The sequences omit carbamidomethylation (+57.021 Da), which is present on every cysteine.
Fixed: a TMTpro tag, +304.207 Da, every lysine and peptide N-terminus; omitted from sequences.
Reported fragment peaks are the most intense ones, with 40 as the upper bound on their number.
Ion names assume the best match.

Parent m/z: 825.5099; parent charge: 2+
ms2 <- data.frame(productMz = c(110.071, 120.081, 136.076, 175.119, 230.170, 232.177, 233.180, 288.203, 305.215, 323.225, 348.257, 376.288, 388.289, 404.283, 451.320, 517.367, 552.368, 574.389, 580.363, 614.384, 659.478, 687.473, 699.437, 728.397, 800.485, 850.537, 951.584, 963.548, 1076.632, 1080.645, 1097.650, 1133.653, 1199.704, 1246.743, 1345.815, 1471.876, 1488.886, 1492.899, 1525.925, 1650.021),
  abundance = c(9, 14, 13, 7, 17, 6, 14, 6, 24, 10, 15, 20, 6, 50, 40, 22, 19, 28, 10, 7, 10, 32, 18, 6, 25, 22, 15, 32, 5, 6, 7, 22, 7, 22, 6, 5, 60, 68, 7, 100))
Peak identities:
451.320 y1+ +K
552.368 y2+ +T
699.437 y3+ +F
800.485 y4+ +T
963.548 y5+ +Y
1076.632 y6+ +I
1133.653 y7+ +G
1246.743 y8+ +L
404.283 b1+ +V
517.367 b2+ +L
574.389 b3+ +G
687.473 b4+ +I
850.537 b5+ +Y
951.584 b6+ +T
1199.704 b8+ +FT
1080.645 b7-H2O+
376.288 a1+
659.478 a4+
1650.021 precursor+
120.081 imm. F
136.076 imm. Y
305.215 cleaved tag
Proposed peptide: VLGIYTFTK
Probability: 99%
PTMs: only the fixed ones; Calculated mass: 1649.0049 Da; Share of listed intensity explained: 67%; Cleavages seen: 8 of 8; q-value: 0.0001; Source protein: E3 ubiquitin-protein ligase UBR4 (Ubr4, Q2TL32); Position in protein: 4863-4871; Protein's organism: Rattus norvegicus; Order not fixed by the main ion series: none

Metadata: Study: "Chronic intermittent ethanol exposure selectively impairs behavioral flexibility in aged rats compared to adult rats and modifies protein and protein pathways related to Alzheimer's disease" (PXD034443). The sample material stems from Rattus norvegicus. Conditions of this sample: material: hippocampus; time: aged (70 weeks old at start); tmt mix: ethanol gavage and water gavage rats; fraction: 3. The sample was digested using trypsin. The spectra were recorded on Q Exactive HF.